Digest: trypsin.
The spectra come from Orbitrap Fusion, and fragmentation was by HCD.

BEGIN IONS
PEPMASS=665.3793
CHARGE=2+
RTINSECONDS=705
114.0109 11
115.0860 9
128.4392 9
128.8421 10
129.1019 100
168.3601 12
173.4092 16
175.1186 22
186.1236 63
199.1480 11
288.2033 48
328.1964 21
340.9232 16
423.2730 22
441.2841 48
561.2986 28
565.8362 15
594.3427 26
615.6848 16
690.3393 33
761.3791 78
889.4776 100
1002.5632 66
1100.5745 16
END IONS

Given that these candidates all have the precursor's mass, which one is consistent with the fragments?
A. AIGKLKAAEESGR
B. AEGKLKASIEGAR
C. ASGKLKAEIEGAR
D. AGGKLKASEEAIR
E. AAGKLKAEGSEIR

E - AAGKLKAEGSEIR. Matches (b and y ions) = 1 for A, 1 for B, 1 for C, 2 for D and 11 for E.

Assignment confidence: 0.99
Fragment matches:
a2: 115.09
y1: 175.12
int GK: 186.12
y2: 288.20
b4: 328.20
b5-18: 423.27
b5: 441.28
y5: 561.30
y10^2: 565.84
y11^2: 594.34
y6: 690.34
y7: 761.38
y8: 889.48
y9: 1002.56